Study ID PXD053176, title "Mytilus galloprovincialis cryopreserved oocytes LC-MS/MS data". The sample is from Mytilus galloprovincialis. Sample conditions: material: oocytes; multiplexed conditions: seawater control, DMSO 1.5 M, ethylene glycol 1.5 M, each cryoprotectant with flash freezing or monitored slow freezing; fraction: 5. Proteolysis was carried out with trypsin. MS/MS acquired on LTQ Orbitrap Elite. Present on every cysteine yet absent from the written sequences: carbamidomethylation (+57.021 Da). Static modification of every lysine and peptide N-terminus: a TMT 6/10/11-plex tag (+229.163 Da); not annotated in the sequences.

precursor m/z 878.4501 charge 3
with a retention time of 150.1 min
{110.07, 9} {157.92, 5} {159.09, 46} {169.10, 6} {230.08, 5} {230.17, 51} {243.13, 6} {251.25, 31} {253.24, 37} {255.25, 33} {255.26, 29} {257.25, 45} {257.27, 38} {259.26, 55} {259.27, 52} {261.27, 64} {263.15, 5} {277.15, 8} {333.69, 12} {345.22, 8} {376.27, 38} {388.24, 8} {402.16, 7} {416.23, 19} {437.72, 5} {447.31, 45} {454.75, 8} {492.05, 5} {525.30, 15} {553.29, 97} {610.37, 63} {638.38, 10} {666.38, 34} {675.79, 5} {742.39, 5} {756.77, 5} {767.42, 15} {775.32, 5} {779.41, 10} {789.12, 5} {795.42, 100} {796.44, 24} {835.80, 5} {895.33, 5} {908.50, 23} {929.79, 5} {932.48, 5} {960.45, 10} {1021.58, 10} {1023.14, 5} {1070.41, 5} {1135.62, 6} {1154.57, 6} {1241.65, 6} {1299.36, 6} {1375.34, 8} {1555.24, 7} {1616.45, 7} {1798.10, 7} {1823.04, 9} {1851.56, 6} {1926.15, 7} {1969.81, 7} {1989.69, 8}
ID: GEHLEILNDTQGDWWYAK
P(correct): 0.99
Elemental formula: C115[13C]8H179N27[15N]2O35 | Mass error: -1.6 ppm | Cleavages seen: 11 of 17 | Observed mass: 2632.328 Da | Residues whose order the peaks leave open: G1-E2, D9-Q11, G12-W15
Marked peaks:
{110.07, 9}(imm. H) {157.92, 5}(?) {159.09, 46}(imm. W) {169.10, 6}(?) {230.08, 5}(internal-ND) {230.17, 51}(intact tag) {243.13, 6}(internal-LE) {251.25, 31}(?) {253.24, 37}(?) {255.25, 33}(?) {255.26, 29}(?) {257.25, 45}(?) {257.27, 38}(?) {259.26, 55}(?) {259.27, 52}(?) {261.27, 64}(?) {263.15, 5}(?) {277.15, 8}(b3++) {333.69, 12}(b4++) {345.22, 8}(?) {376.27, 38}(y1) {388.24, 8}(a2) {402.16, 7}(internal-DTQG) {416.23, 19}(b2) {437.72, 5}(?) {447.31, 45}(y2) {454.75, 8}(b6++) {492.05, 5}(?) {525.30, 15}(a3) {553.29, 97}(b3) {610.37, 63}(y3) {638.38, 10}(a4) {666.38, 34}(b4) {675.79, 5}(?) {742.39, 5}(?) {756.77, 5}(?) {767.42, 15}(a5) {775.32, 5}(?) {779.41, 10}(?) {789.12, 5}(?) {795.42, 100}(b5) {796.44, 24}(?) {835.80, 5}(?) {895.33, 5}(?) {908.50, 23}(b6) {929.79, 5}(?) {932.48, 5}(?) {960.45, 10}(?) {1021.58, 10}(b7) {1023.14, 5}(?) {1070.41, 5}(?) {1135.62, 6}(b8) {1154.57, 6}(y7) {1241.65, 6}(?) {1299.36, 6}(?) {1375.34, 8}(?) {1555.24, 7}(?) {1616.45, 7}(?) {1798.10, 7}(?) {1823.04, 9}(?) {1851.56, 6}(?) {1926.15, 7}(?) {1969.81, 7}(?) {1989.69, 8}(?)